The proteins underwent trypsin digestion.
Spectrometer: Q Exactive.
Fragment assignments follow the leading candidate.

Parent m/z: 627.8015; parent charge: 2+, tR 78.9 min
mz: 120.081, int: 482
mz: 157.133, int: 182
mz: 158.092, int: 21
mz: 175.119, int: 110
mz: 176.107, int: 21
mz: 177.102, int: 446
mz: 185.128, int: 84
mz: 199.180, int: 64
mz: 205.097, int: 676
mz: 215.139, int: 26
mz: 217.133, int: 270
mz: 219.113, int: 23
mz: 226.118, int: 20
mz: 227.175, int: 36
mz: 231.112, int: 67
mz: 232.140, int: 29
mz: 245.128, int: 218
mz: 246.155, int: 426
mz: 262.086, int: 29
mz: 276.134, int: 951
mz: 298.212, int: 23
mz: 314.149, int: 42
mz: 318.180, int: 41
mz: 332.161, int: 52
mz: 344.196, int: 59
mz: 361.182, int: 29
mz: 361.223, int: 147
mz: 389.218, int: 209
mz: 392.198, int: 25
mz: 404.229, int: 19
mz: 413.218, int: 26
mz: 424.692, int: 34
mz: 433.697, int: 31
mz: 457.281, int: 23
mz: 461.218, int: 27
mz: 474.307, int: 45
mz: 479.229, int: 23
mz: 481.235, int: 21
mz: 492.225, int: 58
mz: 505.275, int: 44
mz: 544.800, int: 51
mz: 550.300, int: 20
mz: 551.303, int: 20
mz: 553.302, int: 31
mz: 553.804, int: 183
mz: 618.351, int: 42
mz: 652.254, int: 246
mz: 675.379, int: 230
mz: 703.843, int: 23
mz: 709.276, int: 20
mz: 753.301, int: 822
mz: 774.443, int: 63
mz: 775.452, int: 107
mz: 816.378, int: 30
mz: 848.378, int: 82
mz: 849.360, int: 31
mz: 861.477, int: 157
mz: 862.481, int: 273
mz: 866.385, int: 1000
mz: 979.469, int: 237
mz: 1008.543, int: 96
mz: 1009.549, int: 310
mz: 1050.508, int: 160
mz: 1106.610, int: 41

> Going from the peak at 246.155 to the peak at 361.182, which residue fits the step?
A gap of 115.027 fits aspartate (D), residue mass 115.027.

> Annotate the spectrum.
y1 +R: 175.12
y2 +A: 246.16
y3 +D: 361.18
y4 +M: 492.23
y5 +C[Carbamidomethyl]: 652.25
y6 +T: 753.30
y7 +L: 866.39
y7²⁺: 433.70
y8 +I: 979.47
y9 +A: 1050.51
b2 +GF: 205.10
b3 +A: 276.13
b4 +I: 389.22
y1-NH3: 158.09
y7-H2O: 848.38
y7-NH3: 849.36
y7-H2O²⁺: 424.69
y8-H2O²⁺: 481.24
a2: 177.10
a4: 361.22
int. AI-CO: 157.13
int. AI: 185.13
int. IL-CO: 199.18
int. LT: 215.14
int. FA: 219.11
int. IL: 227.18
int. TC[Carbamidomethyl]: 262.09
int. AIL: 298.21
imm(F): 120.08

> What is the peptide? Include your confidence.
{"GFAILTC[Carbamidomethyl]MDAR": 0.99}